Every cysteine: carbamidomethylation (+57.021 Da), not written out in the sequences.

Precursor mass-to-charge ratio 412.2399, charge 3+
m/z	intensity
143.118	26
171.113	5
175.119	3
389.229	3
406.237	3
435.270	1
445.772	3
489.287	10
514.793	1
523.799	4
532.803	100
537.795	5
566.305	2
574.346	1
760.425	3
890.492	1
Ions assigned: y1 at 175.119 | y3 at 435.270 | y5^2 at 389.229 | y6^2 at 445.772 | y7^2 at 489.287 | y8^2 at 532.803 | b2 at 171.113 | y4-17 at 574.346 | y5-17 at 760.425 | y8-18^2 at 523.799 | a2 at 143.118 | precursor-18^3 at 406.237
Call: GLSSLWRLFR (confidence 99%)
Modifications: none; Molecular formula: C58H91N17O13; Theoretical neutral mass: 1233.6982 Da; Mass error: -0.3 ppm; Measured neutral mass: 1233.698 Da

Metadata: Sample conditions: run type: standard. The data were collected using HCD fragmentation. Source: synthetic peptides.